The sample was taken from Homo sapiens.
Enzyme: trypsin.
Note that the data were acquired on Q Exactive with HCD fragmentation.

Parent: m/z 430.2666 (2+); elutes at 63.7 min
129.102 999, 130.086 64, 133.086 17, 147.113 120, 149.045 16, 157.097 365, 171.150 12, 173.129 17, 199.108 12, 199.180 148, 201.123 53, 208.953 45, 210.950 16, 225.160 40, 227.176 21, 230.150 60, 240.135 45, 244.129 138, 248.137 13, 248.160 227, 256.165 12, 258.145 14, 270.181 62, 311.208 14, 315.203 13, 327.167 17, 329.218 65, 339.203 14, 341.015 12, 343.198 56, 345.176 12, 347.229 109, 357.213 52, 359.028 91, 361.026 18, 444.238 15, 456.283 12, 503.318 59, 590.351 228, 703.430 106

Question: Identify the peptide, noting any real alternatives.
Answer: (cam)-VLSDKLK - probable

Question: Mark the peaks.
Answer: [(129.102, "a1"), (157.097, "b1"), (590.351, "y5"), (244.129, "int(DK)"), (147.113, "y1"), (703.430, "y6"), (329.218, "a3"), (130.086, "y1-NH3"), (270.181, "b2"), (503.318, "y4"), (201.123, "int(LS)"), (357.213, "b3"), (173.129, "int(LS-CO)"), (339.203, "b3-H2O")]

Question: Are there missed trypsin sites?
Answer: n = 1; after K5.

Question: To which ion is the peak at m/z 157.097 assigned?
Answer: The annotation at m/z 157.097 is b1, which stands for the first residue (V), charge 1+.

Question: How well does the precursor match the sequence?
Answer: We calculate m/z 430.2660, so the error is +1.4 ppm.

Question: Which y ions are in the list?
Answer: y1, y4, y5 and y6.